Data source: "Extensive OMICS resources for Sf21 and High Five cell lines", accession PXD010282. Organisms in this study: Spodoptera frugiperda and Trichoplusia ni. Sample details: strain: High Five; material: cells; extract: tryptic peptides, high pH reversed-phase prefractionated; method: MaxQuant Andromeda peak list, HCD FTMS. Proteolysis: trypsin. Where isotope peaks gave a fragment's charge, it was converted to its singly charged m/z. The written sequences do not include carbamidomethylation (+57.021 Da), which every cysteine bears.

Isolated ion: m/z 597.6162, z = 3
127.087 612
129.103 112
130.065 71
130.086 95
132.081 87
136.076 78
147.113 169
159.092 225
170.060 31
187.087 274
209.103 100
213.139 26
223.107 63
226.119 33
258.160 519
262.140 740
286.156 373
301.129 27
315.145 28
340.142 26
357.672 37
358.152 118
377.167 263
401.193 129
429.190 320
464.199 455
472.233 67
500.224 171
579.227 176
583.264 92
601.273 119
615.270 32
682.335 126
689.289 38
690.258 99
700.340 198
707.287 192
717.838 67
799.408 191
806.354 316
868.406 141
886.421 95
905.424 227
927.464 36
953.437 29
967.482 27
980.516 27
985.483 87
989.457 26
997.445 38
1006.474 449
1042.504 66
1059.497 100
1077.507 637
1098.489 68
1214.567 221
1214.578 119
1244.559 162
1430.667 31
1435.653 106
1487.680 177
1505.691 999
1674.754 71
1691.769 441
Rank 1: VWAGYHATVVQDSN(+0.98)DK, 99%
Calculated monoisotopic mass: 1789.8271 Da | Precursor mass error: -0.2 ppm | Cleavages seen: 13 of 15 | Organism: Trichoplusia ni | Observed mass: 1789.827 Da | Residues whose order the peaks leave open: A3-Y5
Fragment assignments: 147.113 -> y1, 262.140 -> y2, 377.167 -> y3, 464.199 -> y4, 579.227 -> y5, 707.287 -> y6, 806.354 -> y7, 905.424 -> y8, 1006.474 -> y9, 1077.507 -> y10, 1214.567 -> y11, 1505.691 -> y14, 1691.769 -> y15, 286.156 -> b2, 357.672 -> b6^2+, 886.421 -> b8, 985.483 -> b9, 129.103 -> y1-H2O, 130.086 -> y1-NH3, 690.258 -> y6-NH3, 1059.497 -> y10-H2O, 1487.680 -> y14-H2O, 1674.754 -> y15-NH3, 868.406 -> b8-H2O, 967.482 -> b9-H2O, 258.160 -> a2, 209.103 -> int. HA, 301.129 -> int. YH, 315.145 -> int. WAG, 358.152 -> int. GYH, 429.190 -> int. AGYH, 136.076 -> imm(Y), 159.092 -> imm(W)